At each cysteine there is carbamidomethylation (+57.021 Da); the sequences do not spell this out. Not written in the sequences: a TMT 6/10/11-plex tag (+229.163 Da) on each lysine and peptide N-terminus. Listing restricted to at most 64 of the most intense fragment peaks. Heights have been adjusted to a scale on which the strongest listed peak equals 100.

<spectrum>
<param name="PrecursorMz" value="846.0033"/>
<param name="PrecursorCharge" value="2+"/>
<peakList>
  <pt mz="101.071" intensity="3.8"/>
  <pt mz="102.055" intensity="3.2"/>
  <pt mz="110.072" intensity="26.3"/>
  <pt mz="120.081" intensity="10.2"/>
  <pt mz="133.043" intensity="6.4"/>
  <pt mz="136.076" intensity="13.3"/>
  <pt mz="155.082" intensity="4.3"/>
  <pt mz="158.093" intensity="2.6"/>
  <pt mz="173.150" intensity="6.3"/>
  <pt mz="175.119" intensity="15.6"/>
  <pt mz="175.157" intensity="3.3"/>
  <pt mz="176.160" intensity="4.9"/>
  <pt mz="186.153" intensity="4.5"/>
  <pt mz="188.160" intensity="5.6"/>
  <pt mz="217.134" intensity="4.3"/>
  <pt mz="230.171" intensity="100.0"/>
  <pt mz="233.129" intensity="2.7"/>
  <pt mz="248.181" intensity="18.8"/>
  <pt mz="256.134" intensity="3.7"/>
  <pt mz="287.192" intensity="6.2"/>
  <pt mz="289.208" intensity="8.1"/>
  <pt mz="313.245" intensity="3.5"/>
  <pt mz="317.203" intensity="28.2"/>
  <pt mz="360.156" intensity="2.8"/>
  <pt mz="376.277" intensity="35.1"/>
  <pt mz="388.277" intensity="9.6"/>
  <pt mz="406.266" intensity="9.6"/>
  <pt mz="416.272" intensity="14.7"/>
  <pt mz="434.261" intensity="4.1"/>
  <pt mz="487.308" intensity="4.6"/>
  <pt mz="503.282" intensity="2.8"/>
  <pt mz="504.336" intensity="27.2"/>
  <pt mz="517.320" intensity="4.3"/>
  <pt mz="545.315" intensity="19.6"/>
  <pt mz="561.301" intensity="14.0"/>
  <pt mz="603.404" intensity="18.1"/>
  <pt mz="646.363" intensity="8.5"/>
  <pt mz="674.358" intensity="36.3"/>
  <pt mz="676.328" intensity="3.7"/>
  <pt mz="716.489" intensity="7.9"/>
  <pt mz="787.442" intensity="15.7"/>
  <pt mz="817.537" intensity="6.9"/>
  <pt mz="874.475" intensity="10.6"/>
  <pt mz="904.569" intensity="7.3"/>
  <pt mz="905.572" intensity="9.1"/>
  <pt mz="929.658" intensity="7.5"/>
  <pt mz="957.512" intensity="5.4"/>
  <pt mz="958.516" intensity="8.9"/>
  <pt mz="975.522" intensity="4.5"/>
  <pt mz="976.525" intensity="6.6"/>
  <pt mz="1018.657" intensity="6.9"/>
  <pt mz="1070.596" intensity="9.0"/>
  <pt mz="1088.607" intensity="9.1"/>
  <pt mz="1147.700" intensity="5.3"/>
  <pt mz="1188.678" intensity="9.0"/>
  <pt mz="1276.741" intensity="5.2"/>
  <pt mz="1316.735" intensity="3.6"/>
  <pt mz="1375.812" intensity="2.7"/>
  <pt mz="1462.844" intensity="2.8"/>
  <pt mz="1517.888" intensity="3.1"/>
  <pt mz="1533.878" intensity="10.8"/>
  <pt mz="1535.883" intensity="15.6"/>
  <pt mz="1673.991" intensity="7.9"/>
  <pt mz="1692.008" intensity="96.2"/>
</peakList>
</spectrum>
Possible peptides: {"SVEEISTLVQK": 0.99}
Modified residues: only the fixed ones | Molecular formula: C69[13C]8H133N15[15N]2O24 | Monoisotopic mass: 1689.9918 Da | Mass error: +0.1 ppm | Intensity explained: 51% | Bonds covered: 10 of 10 | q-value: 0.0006 | Source protein: Large ribosomal subunit protein mL43 (MRPL43, Q8N983) | Protein's organism: Homo sapiens | Measured neutral mass: 1689.992 Da
Interpreted peaks: 230.171 = tag ion; 674.358 = b4; 376.277 = y1; 317.203 = b1; 504.336 = y2; 545.315 = b3; 603.404 = y3; 787.442 = b5; 416.272 = b2; 874.475 = b6; 388.277 = a2; 1088.607 = b8; 1070.596 = b8-H2O; 646.363 = a4; 289.208 = a1; 716.489 = y4; 904.569 = y6; 817.537 = y5; 957.512 = b7-H2O; 487.308 = y2-NH3; 975.522 = b7; 517.320 = a3; 101.071 = imm Q; 102.055 = imm E

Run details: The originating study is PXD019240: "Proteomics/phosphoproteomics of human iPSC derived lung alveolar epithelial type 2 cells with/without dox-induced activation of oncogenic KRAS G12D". Source organism: Homo sapiens. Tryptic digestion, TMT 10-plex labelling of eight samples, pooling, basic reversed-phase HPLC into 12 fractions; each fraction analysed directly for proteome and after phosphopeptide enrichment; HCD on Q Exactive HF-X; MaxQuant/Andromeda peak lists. Sample conditions: strain: iPSC line with NKX2-1 GFP and SFTPC tdTomato reporters; material: iPSC-derived alveolar epithelial type 2 cells; genotype: doxycycline-inducible KRAS G12D in AAVS1; extract: whole proteome; tmt mix: doxycycline vs vehicle. Proteolysis: trypsin. Recorded on Q Exactive HF-X. Peaks come from MaxQuant's processed lists, in which most multiply charged fragments are given as 1+.